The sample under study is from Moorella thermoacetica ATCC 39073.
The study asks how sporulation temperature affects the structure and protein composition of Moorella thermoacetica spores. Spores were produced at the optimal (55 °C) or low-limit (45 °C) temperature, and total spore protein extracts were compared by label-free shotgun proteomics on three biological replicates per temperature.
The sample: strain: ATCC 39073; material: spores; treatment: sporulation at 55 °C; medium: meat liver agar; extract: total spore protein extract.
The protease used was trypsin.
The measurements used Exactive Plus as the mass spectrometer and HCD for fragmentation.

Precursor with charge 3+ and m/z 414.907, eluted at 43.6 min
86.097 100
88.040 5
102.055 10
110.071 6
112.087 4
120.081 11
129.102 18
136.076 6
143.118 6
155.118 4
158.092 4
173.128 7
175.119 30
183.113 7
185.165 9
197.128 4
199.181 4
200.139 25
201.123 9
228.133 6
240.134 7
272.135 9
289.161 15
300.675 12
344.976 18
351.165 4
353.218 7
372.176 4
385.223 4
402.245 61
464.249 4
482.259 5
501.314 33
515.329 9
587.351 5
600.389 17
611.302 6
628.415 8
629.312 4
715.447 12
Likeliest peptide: EKIEELVLNR
Probability correct: 99%
Formula: C54H95N15O18
Calculated monoisotopic mass: 1241.6980 Da
Explained intensity: 64%
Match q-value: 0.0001
Peak annotations:
175.119	y1
289.161	y2
402.245	y3
501.314	y4
629.312	b5
158.092	y1-NH3
272.135	y2-NH3
385.223	y3-NH3
240.134	b2-H2O
353.218	b3-H2O
482.259	b4-H2O
611.302	b5-H2O
102.055	a1
200.139	int(LN-CO)
228.133	int(LN)
372.176	int(IEE)
86.097	Imm-L/I
112.087	Imm-R-NH3